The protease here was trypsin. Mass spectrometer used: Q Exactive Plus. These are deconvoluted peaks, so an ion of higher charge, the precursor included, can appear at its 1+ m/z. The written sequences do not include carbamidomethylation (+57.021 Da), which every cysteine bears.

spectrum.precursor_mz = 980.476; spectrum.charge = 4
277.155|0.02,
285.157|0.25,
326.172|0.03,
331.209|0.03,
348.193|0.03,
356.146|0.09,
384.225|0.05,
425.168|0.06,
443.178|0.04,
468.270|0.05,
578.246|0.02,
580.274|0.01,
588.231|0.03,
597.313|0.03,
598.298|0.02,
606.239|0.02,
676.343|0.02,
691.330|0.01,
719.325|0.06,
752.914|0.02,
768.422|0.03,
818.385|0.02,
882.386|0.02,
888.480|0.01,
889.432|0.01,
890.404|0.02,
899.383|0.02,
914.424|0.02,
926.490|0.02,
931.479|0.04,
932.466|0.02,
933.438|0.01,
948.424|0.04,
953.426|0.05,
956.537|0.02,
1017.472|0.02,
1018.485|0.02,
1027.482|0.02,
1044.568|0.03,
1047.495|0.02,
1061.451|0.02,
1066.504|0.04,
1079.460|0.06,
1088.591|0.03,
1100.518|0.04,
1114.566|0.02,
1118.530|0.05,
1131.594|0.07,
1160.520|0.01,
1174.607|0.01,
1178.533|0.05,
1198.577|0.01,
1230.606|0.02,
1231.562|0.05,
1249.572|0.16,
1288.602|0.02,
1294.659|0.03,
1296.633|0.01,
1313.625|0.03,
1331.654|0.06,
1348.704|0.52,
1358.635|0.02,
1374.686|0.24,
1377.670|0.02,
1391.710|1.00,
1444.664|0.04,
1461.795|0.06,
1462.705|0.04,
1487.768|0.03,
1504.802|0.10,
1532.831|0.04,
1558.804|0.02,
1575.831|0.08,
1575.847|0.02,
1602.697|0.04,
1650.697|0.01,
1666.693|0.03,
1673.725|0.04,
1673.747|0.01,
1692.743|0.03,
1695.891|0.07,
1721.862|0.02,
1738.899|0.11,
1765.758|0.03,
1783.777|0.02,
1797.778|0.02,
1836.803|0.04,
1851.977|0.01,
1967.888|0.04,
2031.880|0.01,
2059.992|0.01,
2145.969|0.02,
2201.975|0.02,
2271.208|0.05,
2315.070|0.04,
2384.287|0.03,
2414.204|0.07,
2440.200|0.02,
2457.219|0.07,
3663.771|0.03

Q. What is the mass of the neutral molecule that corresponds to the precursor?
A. Result 3917.875 Da; calc: (m/z − 1.00728) × 4.

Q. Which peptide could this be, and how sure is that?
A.
- NVAVFDTAFHQTMPEESYLYALPYSLYK[Carbamyl]EHGVR [90%]

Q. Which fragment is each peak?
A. 1391.71 [y11+] | 285.16 [b3+] | 1374.69 [y11-NH3+] | 1738.90 [y14+] | 1504.80 [y12+] | 356.15 [internal PEE] | 1575.83 [y13+] | 1131.59 [y9+] | 2457.22 [y20+] | 1331.65 [b12+] | 719.33 [internal PEESYL] | 384.23 [b4+] | 468.27 [y4+] | 443.18 [internal PEES] | 1444.66 [b13-H2O+] | 931.48 [y7+] | 1044.57 [y8+] | 1313.63 [b12-H2O+] | 1487.77 [y12-NH3+] | 348.19 [internal LYA] | 331.21 [y3+] | 1294.66 [y10+] | 597.31 [y5+] | 768.42 [y6+] | 277.16 [internal YL] | 1558.80 [y13-NH3+] | 2440.20 [y20-NH3+] | 1721.86 [y14-NH3+] | 926.49 [y15++] | 606.24 [internal PEESY] | 1114.57 [y9-NH3+] | 1230.61 [b11+] | 1851.98 [y15+]

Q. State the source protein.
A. Acetate kinase (ackA, A0ABD0BSG2), residues 145 to 177.

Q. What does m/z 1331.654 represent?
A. The peak at m/z 1331.654 is the ion b12+, which here means the first 12 residues (NVAVFDTAFHQT), charge 1+.

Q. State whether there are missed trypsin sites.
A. It has none.